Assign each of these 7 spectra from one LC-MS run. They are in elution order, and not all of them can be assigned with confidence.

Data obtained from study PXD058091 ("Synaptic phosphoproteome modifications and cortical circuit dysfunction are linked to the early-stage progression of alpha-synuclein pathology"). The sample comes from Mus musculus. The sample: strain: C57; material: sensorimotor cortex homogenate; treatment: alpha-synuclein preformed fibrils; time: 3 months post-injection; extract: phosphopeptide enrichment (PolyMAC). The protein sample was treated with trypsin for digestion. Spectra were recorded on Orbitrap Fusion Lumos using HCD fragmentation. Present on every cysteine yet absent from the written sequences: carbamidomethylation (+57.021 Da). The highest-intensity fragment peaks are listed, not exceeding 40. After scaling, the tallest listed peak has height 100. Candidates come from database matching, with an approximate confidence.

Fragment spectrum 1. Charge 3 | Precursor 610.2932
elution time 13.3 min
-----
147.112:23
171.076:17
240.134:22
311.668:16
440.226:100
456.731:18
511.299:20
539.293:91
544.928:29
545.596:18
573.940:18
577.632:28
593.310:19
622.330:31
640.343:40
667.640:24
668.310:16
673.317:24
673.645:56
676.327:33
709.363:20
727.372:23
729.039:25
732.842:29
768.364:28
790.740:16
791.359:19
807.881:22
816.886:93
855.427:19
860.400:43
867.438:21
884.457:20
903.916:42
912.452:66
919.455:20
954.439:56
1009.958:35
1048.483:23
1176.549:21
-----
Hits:
1. LRVEHEQASQPT(ph)PEK [outside chance]
2. LRVEHEQAS(ph)QPTPEK [outside chance]
Observed mass: 1827.858 Da
Fragment annotation for the first candidate:
- y(1)+, 147.112
- p-H3PO4+++, 577.632
- b(13)-H2O++, 768.364

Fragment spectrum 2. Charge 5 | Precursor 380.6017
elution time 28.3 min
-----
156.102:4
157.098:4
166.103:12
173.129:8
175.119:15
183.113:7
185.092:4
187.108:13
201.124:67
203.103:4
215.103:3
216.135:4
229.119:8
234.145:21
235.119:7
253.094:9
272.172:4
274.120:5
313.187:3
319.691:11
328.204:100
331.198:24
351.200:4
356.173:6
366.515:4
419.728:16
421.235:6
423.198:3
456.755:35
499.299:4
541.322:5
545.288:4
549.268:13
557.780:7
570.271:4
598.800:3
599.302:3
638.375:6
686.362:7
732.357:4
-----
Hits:
1. KKFEESIHDVAFHPSK [probable]
Calculated mass: 1897.9686 Da
Observed mass: 1897.972 Da
Order not shown by the fragments: K1-D9, A11-H13, S15-K16
Fragment annotation:
- y(3)-H2O++, 157.098
- y(3)++, 166.103
- y(2)-H2O+, 216.135
- y(2)+, 234.145
- y(3)-H2O+, 313.187
- y(3)+, 331.198
- int(AFH), 356.173
- int(HDVA), 423.198
- b(9)-NH3++, 549.268
- b(9)++, 557.780
- b(10)-NH3++, 598.800
- b(10)-NH3++ M+1, 599.302
- y(6)+, 686.362
- b(6)-NH3+, 732.357

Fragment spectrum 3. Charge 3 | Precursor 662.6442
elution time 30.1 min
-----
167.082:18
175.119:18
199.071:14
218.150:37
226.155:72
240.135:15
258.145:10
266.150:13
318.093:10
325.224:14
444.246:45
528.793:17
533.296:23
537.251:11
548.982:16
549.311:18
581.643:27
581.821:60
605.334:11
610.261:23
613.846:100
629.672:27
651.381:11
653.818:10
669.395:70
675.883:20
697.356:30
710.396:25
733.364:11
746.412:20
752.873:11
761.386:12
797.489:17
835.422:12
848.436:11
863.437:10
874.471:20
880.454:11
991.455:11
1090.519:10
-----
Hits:
1. DSDFQACPPPTPTRPGSR [probable]
Calculated mass: 1984.9061 Da
Observed mass: 1984.911 Da
Order not shown by the fragments: D1-D3, A6-C7, P9-S17
Fragment annotation:
- y(1)+, 175.119
- b(3)+, 318.093
- y(10)++, 533.296
- y(11)++, 581.821
- y(13)++, 697.356
- y(14)-NH3++, 752.873
- y(14)++, 761.386

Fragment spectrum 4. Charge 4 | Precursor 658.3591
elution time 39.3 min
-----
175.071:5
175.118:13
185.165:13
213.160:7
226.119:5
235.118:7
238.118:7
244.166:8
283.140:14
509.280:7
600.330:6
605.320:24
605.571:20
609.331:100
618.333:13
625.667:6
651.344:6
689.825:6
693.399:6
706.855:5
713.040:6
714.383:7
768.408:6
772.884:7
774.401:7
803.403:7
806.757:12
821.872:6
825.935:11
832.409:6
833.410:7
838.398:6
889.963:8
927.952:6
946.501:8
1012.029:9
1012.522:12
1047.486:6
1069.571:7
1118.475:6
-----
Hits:
1. VLPGQIMLQSHASQRPSKPEVAEK [probable]
Calculated mass: 2629.4010 Da
Observed mass: 2629.407 Da
Order not shown by the fragments: V1-L2, G4-I6, S10-K24
Fragment annotation:
- a(2)+, 185.165
- b(2)+, 213.160
- y(22)++++, 605.320
- y(22)++++ M+1, 605.571
- y(21)+++, 774.401
- y(22)+++, 806.757
- y(15)++, 825.935
- y(16)++, 889.963
- y(17)++, 946.501
- y(18)++, 1012.029
- y(18)++ M+1, 1012.522

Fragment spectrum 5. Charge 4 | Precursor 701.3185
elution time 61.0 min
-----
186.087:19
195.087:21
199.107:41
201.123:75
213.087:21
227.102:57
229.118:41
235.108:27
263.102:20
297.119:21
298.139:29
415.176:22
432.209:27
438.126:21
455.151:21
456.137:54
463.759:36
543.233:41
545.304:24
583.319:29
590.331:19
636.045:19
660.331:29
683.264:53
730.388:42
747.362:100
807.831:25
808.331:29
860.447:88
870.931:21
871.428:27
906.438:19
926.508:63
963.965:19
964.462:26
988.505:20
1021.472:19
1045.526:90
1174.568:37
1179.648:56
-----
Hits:
1. FDPEANSDDACTYHPGVPVFHDALK [probable]
Calculated mass: 2801.2391 Da
Observed mass: 2801.245 Da
Order not shown by the fragments: F1-D2, P3-S7, C11-H14, P15-V17, P18-V19, H21-K25
Fragment annotation:
- a(2)+, 235.108
- b(2)+, 263.102
- int(PEA), 298.139
- y(8)++, 463.759
- y(5)+, 583.319
- y(11)++, 590.331
- y(6)+, 730.388
- y(15)++, 870.931
- y(15)++ M+1, 871.428
- y(16)++, 906.438
- y(8)+, 926.508
- y(17)++, 963.965
- y(17)++ M+1, 964.462
- y(18)++, 1021.472
- y(11)+, 1179.648
Looks chimeric with: DLEGQLSDLEQR [z=2] - b(2)+ 229.118, y(4)+ 545.304, y(5)+ 660.331, y(6)+ 747.362, y(7)+ 860.447, y(8)+ 988.505, y(9)+ 1045.526, y(10)+ 1174.568

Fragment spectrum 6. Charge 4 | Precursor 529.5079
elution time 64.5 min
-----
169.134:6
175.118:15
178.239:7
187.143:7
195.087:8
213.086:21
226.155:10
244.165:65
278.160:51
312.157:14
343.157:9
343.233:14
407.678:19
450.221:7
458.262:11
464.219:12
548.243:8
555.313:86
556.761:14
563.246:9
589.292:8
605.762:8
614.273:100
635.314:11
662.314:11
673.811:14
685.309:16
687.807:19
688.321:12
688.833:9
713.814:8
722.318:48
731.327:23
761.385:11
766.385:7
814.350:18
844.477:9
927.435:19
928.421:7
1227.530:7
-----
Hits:
1. DREFHELQGDFSVPDVPK [secure]
Calculated mass: 2114.0069 Da
Observed mass: 2114.002 Da
Order not shown by the fragments: D1-F4, Q8-G9, P17-K18
Fragment annotation:
- int(PD), 213.086
- y(2)-H2O+, 226.155
- y(2)+, 244.165
- y(5)++, 278.160
- int(VPD), 312.157
- b(5)++, 343.157
- y(3)+, 343.233
- b(6)++, 407.678
- y(4)+, 458.262
- b(7)++, 464.219
- b(4)+, 548.243
- y(5)+, 555.313
- b(9)++, 556.761
- b(10)-NH3++, 605.762
- b(10)++, 614.273
- b(5)+, 685.309
- b(11)++, 687.807
- b(12)-H2O++, 722.318
- b(12)++, 731.327
- b(6)+, 814.350
- b(7)+, 927.435
- b(10)+, 1227.530

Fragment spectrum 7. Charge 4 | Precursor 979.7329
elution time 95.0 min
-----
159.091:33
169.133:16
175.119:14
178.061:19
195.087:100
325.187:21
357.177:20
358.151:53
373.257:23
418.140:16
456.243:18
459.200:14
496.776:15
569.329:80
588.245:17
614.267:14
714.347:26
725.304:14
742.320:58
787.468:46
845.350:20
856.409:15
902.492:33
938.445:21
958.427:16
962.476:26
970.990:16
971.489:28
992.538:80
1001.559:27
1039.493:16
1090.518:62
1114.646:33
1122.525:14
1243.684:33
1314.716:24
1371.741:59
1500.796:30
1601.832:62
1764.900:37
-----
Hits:
1. QCEPVQPVTTWEIASLPSTAVTSETLPGSLS(ph)PPVEK [uncertain]
2. QCEPVQPVTTWEIASLPSTAVTSETLPGS(ph)LSPPVEK [outside chance]
Observed mass: 3914.902 Da
Fragment annotation for the first candidate:
- imm(W), 159.091
- int(PVQ), 325.187
- int(PSTA), 357.177
- b(3)+, 418.140
- int(PSTAV), 456.243
- y(10)-H3PO4++, 496.776
- y(5)+, 569.329
- b(5)+, 614.267
- int(PVTTWE), 714.347
- b(6)-NH3+, 725.304
- b(6)+, 742.320
- b(8)+, 938.445
- y(10)-H3PO4+, 992.538
- b(9)+, 1039.493
- y(10)+, 1090.518
- b(10)-H2O+, 1122.525
Looks chimeric with: GHYTEGAELVDSVLDVVR [z=2] - y(1)+ 175.119, b(2)+ 195.087, b(3)+ 358.151, y(3)+ 373.257, b(4)+ 459.200, b(5)+ 588.245, y(7)+ 787.468, b(8)+ 845.350, y(8)+ 902.492, b(9)+ 958.427, y(9)+ 1001.559, y(10)+ 1114.646, y(11)+ 1243.684, y(14)+ 1500.796, y(15)+ 1601.832, y(16)+ 1764.900